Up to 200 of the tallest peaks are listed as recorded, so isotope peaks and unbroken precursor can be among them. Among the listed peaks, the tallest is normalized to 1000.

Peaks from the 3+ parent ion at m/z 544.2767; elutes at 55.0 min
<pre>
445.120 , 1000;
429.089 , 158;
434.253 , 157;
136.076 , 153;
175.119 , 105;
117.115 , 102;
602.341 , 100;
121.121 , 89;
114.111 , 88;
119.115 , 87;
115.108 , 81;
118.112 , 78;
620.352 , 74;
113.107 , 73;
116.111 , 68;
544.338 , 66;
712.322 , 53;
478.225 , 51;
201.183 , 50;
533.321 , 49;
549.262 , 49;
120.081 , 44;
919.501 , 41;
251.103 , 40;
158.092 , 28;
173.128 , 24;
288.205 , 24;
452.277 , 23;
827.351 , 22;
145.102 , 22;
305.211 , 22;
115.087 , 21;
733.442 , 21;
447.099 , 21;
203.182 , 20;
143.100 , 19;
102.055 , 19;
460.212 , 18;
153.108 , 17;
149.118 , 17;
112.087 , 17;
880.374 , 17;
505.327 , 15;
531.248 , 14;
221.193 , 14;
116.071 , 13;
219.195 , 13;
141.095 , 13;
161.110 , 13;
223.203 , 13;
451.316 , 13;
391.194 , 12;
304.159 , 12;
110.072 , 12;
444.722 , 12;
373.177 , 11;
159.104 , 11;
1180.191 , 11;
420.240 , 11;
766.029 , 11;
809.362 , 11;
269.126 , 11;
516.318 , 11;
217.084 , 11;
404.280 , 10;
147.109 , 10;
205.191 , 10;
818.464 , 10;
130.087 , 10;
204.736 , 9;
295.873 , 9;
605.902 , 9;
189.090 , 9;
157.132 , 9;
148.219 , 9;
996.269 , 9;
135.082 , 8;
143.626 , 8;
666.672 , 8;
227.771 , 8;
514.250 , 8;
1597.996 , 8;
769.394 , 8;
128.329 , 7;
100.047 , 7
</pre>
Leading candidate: (itraq8)-EVSLADYASSER [firm]
Mods: an iTRAQ 8-plex tag on the N-terminus | Chemical formula: C62[13C]7H111N18[15N]O26 | Calculated monoisotopic mass: 1629.8153 Da | Cleavages seen: 11 of 11 | Protein: 85/88 kDa calcium-independent phospholipase A2 (Pla2g6, P97570) | Position in protein: 26-37 | Measured neutral mass: 1629.808 Da | Residues whose order the peaks leave open: none
Fragment ions:
ion	m/z
imm. E	102.06
imm. R-NH3	112.09
reporter ion	113.11
reporter ion	114.11
reporter ion	115.11
reporter ion	116.11
reporter ion	117.12
reporter ion	118.11
reporter ion	119.12
reporter ion	121.12
imm. Y	136.08
y1-NH3	158.09
y1	175.12
y2	304.16
tag ion	305.21
y3-H2O	373.18
y3	391.19
b1	434.25
y4-H2O	460.21
y4	478.23
a2	505.33
y5-H2O	531.25
b2	533.32
y5	549.26
b3-H2O	602.34
b3	620.35
y6	712.32
b4	733.44
y7	827.35
y8-H2O	880.37
b6	919.50

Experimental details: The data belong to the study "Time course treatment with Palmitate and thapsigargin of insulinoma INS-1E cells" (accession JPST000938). The sample was taken from Rattus rattus. Experimental condition: material: INS-1E insulinoma cells; strain: INS-1E. Digestion was done with trypsin. The measurements used LTQ Orbitrap Velos as the mass spectrometer and HCD for fragmentation.